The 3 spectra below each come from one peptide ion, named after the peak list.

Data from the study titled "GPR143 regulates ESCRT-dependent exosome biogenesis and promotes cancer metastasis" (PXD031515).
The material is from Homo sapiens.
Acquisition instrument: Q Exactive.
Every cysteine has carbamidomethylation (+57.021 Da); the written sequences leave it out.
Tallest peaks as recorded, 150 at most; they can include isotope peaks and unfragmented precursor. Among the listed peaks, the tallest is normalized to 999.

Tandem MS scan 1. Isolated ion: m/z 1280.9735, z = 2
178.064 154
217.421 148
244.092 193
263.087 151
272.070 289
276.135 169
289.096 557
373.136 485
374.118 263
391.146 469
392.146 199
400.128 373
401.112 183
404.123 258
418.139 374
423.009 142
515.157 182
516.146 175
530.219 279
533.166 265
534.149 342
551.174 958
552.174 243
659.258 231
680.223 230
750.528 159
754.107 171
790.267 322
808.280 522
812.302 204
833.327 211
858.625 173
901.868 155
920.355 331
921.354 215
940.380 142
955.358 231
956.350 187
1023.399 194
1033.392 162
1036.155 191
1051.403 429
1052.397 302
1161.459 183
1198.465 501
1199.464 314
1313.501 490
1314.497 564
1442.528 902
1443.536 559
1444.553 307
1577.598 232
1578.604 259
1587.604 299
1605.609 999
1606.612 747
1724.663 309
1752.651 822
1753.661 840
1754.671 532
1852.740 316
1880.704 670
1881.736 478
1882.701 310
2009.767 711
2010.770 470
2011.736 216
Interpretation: EREDESSSMFDEYFQECQDE selected as M+1 (near certain, 99%)
Modified residues: only the fixed ones | Theoretical neutral mass: 2558.9326 Da | Share of listed intensity explained: 87% | Cleavages seen: 14 of 19 | Protein match: GPN-loop GTPase 3 (GPN3, Q9UHW5)
Peaks accounted for:
* 244.092 = internal-QD
* 263.087 = y2
* 276.135 = internal-FQ
* 289.096 = internal-CQ
* 373.136 = y3-H2O
* 374.118 = y3-NH3
* 391.146 = y3
* 392.146 = internal-FDE
* 400.128 = internal-QEC-H2O
* 404.123 = internal-CQD
* 418.139 = internal-QEC
* 530.219 = b4
* 533.166 = y4-H2O
* 534.149 = y4-NH3
* 551.174 = y4
* 552.174 = y4 isotope
* 659.258 = b5
* 680.223 = y5
* 790.267 = y6-H2O
* 808.280 = y6
* 833.327 = b7
* 920.355 = b8
* 921.354 = b8 isotope
* 955.358 = y7
* 956.350 = y7 isotope
* 1023.399 = a9
* 1033.392 = b9-H2O
* 1051.403 = b9
* 1052.397 = b9 isotope
* 1198.465 = b10
* 1199.464 = b10 isotope
* 1313.501 = b11
* 1314.497 = b11 isotope
* 1442.528 = b12
* 1443.536 = b12 isotope
* 1444.553 = b12 2nd isotope
* 1577.598 = a13
* 1578.604 = a13 isotope
* 1587.604 = b13-H2O
* 1605.609 = b13
* 1606.612 = b13 isotope
* 1724.663 = a14
* 1752.651 = b14
* 1753.661 = b14 isotope
* 1754.671 = b14 2nd isotope
* 1852.740 = a15
* 1880.704 = b15
* 1881.736 = b15 isotope
* 2009.767 = b16
* 2010.770 = b16 isotope

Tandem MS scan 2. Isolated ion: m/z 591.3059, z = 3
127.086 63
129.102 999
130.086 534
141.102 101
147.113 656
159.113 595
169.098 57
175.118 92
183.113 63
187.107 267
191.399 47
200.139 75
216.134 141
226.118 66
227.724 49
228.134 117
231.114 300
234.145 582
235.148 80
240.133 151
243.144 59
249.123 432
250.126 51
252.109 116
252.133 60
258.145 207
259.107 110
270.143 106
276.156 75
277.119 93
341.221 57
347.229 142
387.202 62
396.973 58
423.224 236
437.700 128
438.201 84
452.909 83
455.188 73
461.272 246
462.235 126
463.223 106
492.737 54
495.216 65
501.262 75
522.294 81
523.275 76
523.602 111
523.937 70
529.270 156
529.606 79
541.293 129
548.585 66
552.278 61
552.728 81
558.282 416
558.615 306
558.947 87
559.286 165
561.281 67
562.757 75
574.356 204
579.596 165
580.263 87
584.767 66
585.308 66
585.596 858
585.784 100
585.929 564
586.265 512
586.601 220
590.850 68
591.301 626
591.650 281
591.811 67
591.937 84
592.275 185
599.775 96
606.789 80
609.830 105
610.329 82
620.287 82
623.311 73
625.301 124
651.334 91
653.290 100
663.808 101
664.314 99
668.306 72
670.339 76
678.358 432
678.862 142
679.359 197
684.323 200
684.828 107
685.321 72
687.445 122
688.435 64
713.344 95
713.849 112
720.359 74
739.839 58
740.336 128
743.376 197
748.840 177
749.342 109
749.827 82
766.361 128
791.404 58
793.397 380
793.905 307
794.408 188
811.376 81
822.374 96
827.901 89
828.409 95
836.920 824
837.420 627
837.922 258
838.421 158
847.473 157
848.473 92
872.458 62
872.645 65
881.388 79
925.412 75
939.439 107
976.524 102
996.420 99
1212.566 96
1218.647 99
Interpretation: VSTEHNKECLINISK (near certain, 99%)
Modified residues: only the fixed ones | Theoretical neutral mass: 1770.8934 Da | Mass error: +1.4 ppm | Share of listed intensity explained: 53% | Cleavages seen: 13 of 14 | Protein match: Neurofibromin (NF1, P21359)
Peaks accounted for:
* 129.102 = y1-H2O
* 130.086 = y1-NH3
* 147.113 = y1
* 159.113 = a2
* 169.098 = b2-H2O
* 187.107 = b2
* 216.134 = y2-H2O
* 234.145 = y2
* 235.148 = y2 isotope
* 270.143 = b3-H2O
* 341.221 = internal-LIN
* 347.229 = y3
* 387.202 = internal-CLI
* 455.188 = internal-STEH
* 461.272 = y4
* 463.223 = b8 2+
* 529.270 = y13 3+
* 529.606 = y13 3+ isotope
* 558.282 = y14 3+
* 558.615 = y14 3+ isotope
* 558.947 = y14 3+ 2nd isotope
* 559.286 = y14 3+ 3rd isotope
* 574.356 = y5
* 585.308 = parent-H2O 3+
* 591.301 = parent 3+
* 599.775 = b10 2+
* 609.830 = y10 2+
* 610.329 = y10 2+ isotope
* 668.306 = b6
* 678.358 = y11 2+
* 678.862 = y11 2+ isotope
* 679.359 = y11 2+ 2nd isotope
* 687.445 = y6
* 713.344 = b12 2+
* 713.849 = b12 2+ isotope
* 793.397 = y13 2+
* 793.905 = y13 2+ isotope
* 794.408 = y13 2+ 2nd isotope
* 827.901 = y14-H2O 2+
* 828.409 = y14-H2O 2+ isotope
* 836.920 = y14 2+
* 837.420 = y14 2+ isotope
* 837.922 = y14 2+ 2nd isotope
* 838.421 = y14 2+ 3rd isotope
* 847.473 = y7
* 848.473 = y7 isotope
* 976.524 = y8
* 1218.647 = y10

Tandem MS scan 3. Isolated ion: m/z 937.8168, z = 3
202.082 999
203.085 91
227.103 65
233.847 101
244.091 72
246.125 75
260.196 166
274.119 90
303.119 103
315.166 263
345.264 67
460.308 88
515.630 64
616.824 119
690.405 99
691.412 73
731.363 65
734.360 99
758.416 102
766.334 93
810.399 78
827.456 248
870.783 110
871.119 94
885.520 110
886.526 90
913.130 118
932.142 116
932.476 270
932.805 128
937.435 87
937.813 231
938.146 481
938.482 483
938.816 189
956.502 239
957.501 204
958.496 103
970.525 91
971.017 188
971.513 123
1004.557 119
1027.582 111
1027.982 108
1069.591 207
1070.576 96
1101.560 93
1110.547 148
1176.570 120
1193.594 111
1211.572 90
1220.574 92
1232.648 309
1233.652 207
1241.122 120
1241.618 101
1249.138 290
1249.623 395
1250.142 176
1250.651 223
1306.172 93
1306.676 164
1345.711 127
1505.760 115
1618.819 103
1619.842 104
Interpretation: SNISNDQLHALLCIYLEHTESILK (near certain, 99%)
Modified residues: only the fixed ones | Theoretical neutral mass: 2810.4273 Da | Mass error: +0.5 ppm | Share of listed intensity explained: 78% | Cleavages seen: 13 of 23 | Protein match: Fanconi anemia group D2 protein (FANCD2, Q9BXW9)
Peaks accounted for:
* 202.082 = b2
* 203.085 = b2 isotope
* 244.091 = internal-DQ
* 246.125 = internal-LC-CO
* 260.196 = y2
* 274.119 = internal-LC
* 315.166 = b3
* 460.308 = y4
* 616.824 = y10 2+
* 690.405 = y6
* 691.412 = y6 isotope
* 827.456 = y7
* 870.783 = y22 3+
* 871.119 = y22 3+ isotope
* 932.142 = parent-NH3 3+
* 932.476 = parent-NH3 3+ isotope
* 932.805 = parent-NH3 3+ 2nd isotope
* 937.813 = parent 3+
* 938.146 = parent 3+ isotope
* 938.482 = parent 3+ 2nd isotope
* 938.816 = parent 3+ 3rd isotope
* 956.502 = y8
* 957.501 = y8 isotope
* 958.496 = y8 2nd isotope
* 970.525 = y16 2+
* 971.017 = y16 2+ isotope
* 971.513 = y16 2+ 2nd isotope
* 1069.591 = y9
* 1176.570 = b20 2+
* 1193.594 = b11
* 1211.572 = b21-NH3 2+
* 1232.648 = y10
* 1233.652 = y10 isotope
* 1249.138 = y21 2+
* 1249.623 = y21 2+ isotope
* 1250.142 = y21 2+ 2nd isotope
* 1250.651 = y21 2+ 3rd isotope
* 1306.676 = b12
* 1345.711 = y11
* 1505.760 = y12
* 1618.819 = y13
* 1619.842 = y13 isotope